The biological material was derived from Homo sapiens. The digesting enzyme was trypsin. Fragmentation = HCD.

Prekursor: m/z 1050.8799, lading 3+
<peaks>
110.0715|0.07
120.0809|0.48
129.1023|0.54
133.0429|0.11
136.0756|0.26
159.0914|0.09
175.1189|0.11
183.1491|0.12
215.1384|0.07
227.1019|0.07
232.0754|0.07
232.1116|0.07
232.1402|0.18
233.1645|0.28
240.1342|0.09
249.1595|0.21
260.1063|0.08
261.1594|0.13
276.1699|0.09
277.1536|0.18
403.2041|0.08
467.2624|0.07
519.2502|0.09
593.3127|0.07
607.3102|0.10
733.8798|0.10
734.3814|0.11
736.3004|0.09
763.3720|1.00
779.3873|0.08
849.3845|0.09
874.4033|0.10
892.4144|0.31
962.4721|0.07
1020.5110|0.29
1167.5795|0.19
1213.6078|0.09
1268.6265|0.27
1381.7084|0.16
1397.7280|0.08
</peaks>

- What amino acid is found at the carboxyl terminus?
  Arginine, symbol R.

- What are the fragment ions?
  120.0809 → immonium F
133.0429 → immonium C(cam)
159.0914 → immonium W
175.1189 → y1
215.1384 → internal LT
227.1019 → internal EP
232.0754 → internal AC[+57.0215]
232.1116 → internal C[+57.0215]V-28
232.1402 → y2
233.1645 → a2
260.1063 → internal C[+57.0215]V
261.1594 → b2
276.1699 → internal FK
519.2502 → y5
607.3102 → b10^2+
763.3720 → y7
779.3873 → b13^2+
874.4033 → y8-18
892.4144 → y8
1020.5110 → y9
1167.5795 → y10
1213.6078 → b10
1268.6265 → y11
1381.7084 → y12
1397.7280 → b12

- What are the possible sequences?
  IFGPIWNRDNIAC[+57.0215]VILTFKEPFGTEGR (prob. 99%)

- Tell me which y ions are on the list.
  y1, y2, y5, y7, y8, y9, y10, y11 and y12.

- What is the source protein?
  Glucose-6-phosphate 1-dehydrogenase (G6PD, P11413), residues 220 to 246.